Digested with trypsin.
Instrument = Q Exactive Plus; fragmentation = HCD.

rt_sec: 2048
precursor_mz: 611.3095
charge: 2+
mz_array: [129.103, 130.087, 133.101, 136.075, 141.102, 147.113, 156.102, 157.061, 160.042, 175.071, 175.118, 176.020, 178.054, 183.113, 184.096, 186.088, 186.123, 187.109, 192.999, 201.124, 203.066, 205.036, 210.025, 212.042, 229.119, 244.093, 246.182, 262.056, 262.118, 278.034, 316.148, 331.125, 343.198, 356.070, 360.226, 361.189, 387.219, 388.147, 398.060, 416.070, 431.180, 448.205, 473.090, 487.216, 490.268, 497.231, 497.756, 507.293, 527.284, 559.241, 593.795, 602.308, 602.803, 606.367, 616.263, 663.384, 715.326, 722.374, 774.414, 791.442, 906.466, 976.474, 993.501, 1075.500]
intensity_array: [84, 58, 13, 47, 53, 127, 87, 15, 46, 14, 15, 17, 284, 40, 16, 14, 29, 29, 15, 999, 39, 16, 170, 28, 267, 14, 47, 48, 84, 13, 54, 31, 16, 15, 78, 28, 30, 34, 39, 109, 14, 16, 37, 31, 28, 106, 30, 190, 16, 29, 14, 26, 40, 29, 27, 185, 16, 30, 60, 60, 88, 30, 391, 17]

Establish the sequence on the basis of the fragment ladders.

Converting the precursor at m/z 611.3095 (2+) to neutral mass gives 1220.604 Da.

y ladder, starting at 19.018 for water plus a proton, read from the C-terminus:
y1 147.113: +128.095 = K
y2 246.182: +99.069 = V
y3 360.226: +114.044 = N
y4 507.293: +147.067 = F
y5 606.367: +99.074 = V
y6 663.384: +57.017 = G
y7 791.442: +128.058 = Q
y8 906.466: +115.024 = D
y9 993.501: +87.035 = S
Last y ion to MH+: 228.11 = a gap that fits D + L/I, or E + V, or M + P (order open)

For the b series, read from the N-terminus and start from a proton (1.007):
b2 229.119: +228.112 = a gap that fits D + L/I, or E + V, or M + P (order open)
b3 316.148: +87.029 = S
b4 431.180: +115.032 = D
b5 559.241: +128.061 = Q
b6 616.263: +57.022 = G
b7 715.326: +99.063 = V
b ion 1075.500: +360.174 = unidentified residues
Remaining mass between the last b ion and MH+ - H2O: 128.10 = K

Putting the steps together: (228.112 Da)SDQGVFNVK. This is not a full sequence.

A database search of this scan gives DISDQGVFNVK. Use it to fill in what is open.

228.112: DI, 228.111 by calculation
Total: 1220.604 Da calculated, 1220.604 Da from the precursor.

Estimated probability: 99%
Assignments: y1 147.113 | y2 246.182 | y3 360.226 | y4 507.293 | y5 606.367 | y6 663.384 | y7 791.442 | y8 906.466 | y9 993.501 | b2 229.119 | b3 316.148 | b4 431.180 | b5 559.241 | b6 616.263 | b7 715.326 | b10 1075.500 | y1-18 129.103 | y1-17 130.087 | y3-17 343.198 | y4-17 490.268 | y7-17 774.414 | y9-17 976.474 | a2 201.124 | prec-18(2+) 602.308 | prec-17(2+) 602.803 | int SD-28 175.071 | int QG 186.088 | int SD 203.066 | int DQ 244.093 | int FN 262.118 | int SDQ 331.125 | int VFN 361.189 | int SDQG 388.147